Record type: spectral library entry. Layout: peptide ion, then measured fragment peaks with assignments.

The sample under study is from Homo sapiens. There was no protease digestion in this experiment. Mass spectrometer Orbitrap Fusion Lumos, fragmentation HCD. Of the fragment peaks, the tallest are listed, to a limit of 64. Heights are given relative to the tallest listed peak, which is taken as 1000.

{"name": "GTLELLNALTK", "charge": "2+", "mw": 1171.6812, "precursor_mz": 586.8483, "mz_values": [110.071,120.081,126.091,129.102,130.086,131.081,136.076,147.113,159.076,159.091,166.086,173.128,178.214,178.223,182.081,184.073,200.103,201.123,215.139,227.175,228.134,229.118,233.164,243.134,248.160,254.150,261.160,272.160,299.171,319.140,336.257,342.202,356.218,361.245,370.208,373.208,383.192,386.236,401.203,412.255,432.282,448.219,468.316,496.277,523.290,541.300,546.324,558.318,609.361,659.408,659.465,708.370,726.377,772.493,781.363,800.938,883.523,893.511,894.449,901.535,912.460,974.510,1014.622,1047.549], "intensity_values": [65,397,158,152,51,172,149,81,131,132,100,66,90,58,60,66,50,87,238,62,83,76,427,288,247,448,86,57,100,53,77,109,72,110,84,83,126,78,96,74,105,79,68,93,53,58,436,90,57,766,57,51,68,1000,60,83,146,54,106,727,285,119,193,263], "ion": ["","","","y1-H2O","y1-NH3","a2","","y1","b2","","","","","","","","","","int(TL)","int(LL)","int(LN)","","","int(LE)","y2","b3-H2O","","b3","int(LNA)","","","","int(LEL)","y3","","a4","b4-H2O","","b4","int(LLNA)","y4","","","b5-H2O","","","y5","","b6-H2O","y6","","","","y7","","","y8-H2O","","","y8","","","y9",""]}
Confidence: 0.99

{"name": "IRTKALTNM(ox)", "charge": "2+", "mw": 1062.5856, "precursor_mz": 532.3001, "mz_values": [127.087,129.102,136.076,141.066,155.081,159.076,166.053,169.133,178.215,182.045,216.098,229.119,253.166,263.070,280.096,328.235,381.144,383.750,392.755,418.262,427.267,432.258,435.778,441.264,449.777,450.271,457.249,458.783,464.784,473.779,477.791,479.907,480.240,482.783,486.790,491.296,491.788,499.336,500.301,514.781,523.295,523.790,542.377,560.297,560.965,570.374,595.820,618.798,621.296,655.461,670.341,670.832,683.357,683.456,685.343,716.304,719.867,740.483,756.509,766.491,784.504,881.522,898.546,915.574], "intensity_values": [94,99,103,38,83,58,308,74,41,54,73,43,77,115,303,44,116,98,79,54,61,98,100,155,71,94,36,79,55,34,94,171,123,112,57,106,562,72,1000,71,275,308,48,41,36,122,36,72,289,106,39,294,70,339,99,41,96,67,72,201,210,68,306,35], "ion": ["","","","","","","y1","","","","y2-CH4SO","","b2-NH3","y2-NH3","y2","","y3","b7-H2O++","b7++","","","","","b8-NH3++","b8++","","","","","","","","","","","","","b4","prec-CH4SO++","","prec-H2O++","prec-NH3++","a5","","","b5","","","","a6","","","","b6","","","","","a7","b7-H2O","b7","b8-NH3","b8",""]}
Confidence: 0.99

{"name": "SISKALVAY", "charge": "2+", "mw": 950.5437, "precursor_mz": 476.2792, "mz_values": [120.081,123.117,128.107,129.102,136.076,143.118,157.133,165.055,166.052,171.113,173.128,182.081,185.129,185.165,201.123,207.113,216.123,216.134,228.134,232.118,253.118,262.128,269.161,284.197,286.692,287.171,341.218,355.234,358.209,372.261,386.240,392.149,400.255,412.292,416.250,440.286,469.277,471.292,471.329,481.313,483.331,487.288,499.324,511.326,515.316,542.368,552.351,558.324,570.361,572.376,582.360,586.358,600.372,654.415,657.393,671.409,681.430,697.426,699.440,723.422,725.456,742.482,751.435,770.476], "intensity_values": [56,28,27,105,387,40,50,353,42,37,963,1000,57,25,166,48,79,88,24,33,377,74,41,75,24,39,71,78,26,31,32,33,90,78,24,78,86,61,97,38,59,90,281,36,24,50,43,39,242,30,35,46,241,23,40,75,50,29,249,78,24,30,338,90], "ion": ["","","","","immonium Y","int(VA-CO)","int(AL-CO)","","","int(VA)","a2","y1","int(AL)","","b2","","","int(SK)","","","y2","","int(SKA-H2O)","int(ALV)","","int(SKA)","b7-H2O++","int(ALVA)","","","","","int(ISKA)","int(KALV)","b4","","b5-H2O","","","","","b5","","","","","","","","a6","b6-H2O","","b6","","","","b7-H2O","","b7","","","a8","y7","b8"]}
Confidence: 0.99